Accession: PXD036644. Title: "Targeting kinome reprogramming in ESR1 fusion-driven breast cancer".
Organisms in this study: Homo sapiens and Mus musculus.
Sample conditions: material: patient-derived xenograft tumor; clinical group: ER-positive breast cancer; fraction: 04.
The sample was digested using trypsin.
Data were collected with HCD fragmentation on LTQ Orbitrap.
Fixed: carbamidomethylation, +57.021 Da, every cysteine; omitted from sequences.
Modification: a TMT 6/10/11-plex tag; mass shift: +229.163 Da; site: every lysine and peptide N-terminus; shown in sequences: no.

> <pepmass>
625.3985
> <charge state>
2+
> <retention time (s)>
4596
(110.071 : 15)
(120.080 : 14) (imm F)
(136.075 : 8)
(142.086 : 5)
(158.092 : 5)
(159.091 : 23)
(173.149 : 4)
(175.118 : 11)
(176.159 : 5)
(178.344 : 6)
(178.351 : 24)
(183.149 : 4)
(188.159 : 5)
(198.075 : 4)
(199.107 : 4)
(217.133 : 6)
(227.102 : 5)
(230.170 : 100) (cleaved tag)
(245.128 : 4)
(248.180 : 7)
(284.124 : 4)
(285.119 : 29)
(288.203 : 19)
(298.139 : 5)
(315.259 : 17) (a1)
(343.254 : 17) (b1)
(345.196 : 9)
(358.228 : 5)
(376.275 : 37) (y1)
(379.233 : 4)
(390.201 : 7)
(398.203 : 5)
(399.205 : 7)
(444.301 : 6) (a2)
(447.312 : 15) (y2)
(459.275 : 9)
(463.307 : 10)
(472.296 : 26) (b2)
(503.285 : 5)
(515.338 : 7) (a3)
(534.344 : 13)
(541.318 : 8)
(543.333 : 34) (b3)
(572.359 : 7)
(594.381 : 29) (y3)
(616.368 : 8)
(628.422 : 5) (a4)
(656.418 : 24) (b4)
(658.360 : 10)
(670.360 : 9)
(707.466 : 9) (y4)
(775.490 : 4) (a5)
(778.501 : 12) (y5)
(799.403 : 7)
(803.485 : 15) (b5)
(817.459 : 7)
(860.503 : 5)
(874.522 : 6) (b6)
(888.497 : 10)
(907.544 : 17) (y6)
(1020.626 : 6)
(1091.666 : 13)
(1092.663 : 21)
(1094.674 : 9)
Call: IEAIFAK (highly likely); alternatively LEALFAK (less likely)
Formula: C54[13C]8H102N10[15N]2O14
Precursor error: -1.8 ppm
Explained intensity: 50%
Order not shown by the fragments: none